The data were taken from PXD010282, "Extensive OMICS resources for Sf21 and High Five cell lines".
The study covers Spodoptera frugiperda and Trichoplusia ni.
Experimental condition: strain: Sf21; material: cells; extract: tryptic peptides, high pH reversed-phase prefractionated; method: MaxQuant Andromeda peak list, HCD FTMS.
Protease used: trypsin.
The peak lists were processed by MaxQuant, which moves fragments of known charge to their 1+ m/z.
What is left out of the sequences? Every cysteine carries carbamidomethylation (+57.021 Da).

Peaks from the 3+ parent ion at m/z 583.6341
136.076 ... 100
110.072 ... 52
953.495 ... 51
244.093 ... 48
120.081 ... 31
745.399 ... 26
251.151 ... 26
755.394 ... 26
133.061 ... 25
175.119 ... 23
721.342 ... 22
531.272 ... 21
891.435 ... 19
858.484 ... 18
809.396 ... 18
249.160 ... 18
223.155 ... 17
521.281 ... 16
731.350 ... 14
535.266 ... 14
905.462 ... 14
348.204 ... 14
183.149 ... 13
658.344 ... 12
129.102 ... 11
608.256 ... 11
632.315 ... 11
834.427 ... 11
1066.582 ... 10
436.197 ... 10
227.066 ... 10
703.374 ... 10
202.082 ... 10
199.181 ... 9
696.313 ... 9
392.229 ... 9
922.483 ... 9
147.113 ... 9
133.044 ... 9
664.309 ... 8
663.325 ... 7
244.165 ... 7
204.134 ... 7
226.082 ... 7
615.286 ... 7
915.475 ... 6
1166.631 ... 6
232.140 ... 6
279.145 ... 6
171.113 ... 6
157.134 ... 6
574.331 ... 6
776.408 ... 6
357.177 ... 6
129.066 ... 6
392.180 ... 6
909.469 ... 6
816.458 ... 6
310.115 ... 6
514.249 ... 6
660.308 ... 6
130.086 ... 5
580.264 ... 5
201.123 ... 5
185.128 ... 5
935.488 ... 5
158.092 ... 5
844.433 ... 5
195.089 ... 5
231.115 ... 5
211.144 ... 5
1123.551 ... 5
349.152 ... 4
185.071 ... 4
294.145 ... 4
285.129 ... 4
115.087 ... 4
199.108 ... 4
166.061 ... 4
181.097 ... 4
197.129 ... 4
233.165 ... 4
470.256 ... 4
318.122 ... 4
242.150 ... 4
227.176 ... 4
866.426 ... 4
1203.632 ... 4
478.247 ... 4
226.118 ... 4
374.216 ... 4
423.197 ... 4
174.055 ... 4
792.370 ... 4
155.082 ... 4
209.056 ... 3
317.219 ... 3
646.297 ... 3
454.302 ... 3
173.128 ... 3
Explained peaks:
- 175.119: y(1)
- 374.216: y(3)
- 521.281: y(4)
- 658.344: y(5)
- 755.394: y(6)
- 953.495: y(8)
- 1066.582: y(9)
- 1203.632: y(10)
- 158.092: y(1)-NH3
- 935.488: y(8)-H2O
- 348.204: int PIH
- 110.072: imm. H
- 120.081: imm. F
- 136.076: imm. Y
Peptide: DGYPIHLPTPHFQAR 98%
Mods: none; Intensity explained: 32%; Backbone bonds with an ion: 8 of 14; Residues whose order the peaks leave open: D1-I5, P8-T9, Q13-A14
Likely co-fragmented peptide: HAHDFLIAIAEPVCR (3+, m/z 583.63): y(4) 531.272, b(5) 608.256, b(6) 721.342, y(6) 731.350, b(7) 834.427, y(7) 844.433, b(8) 905.462, y(8) 915.475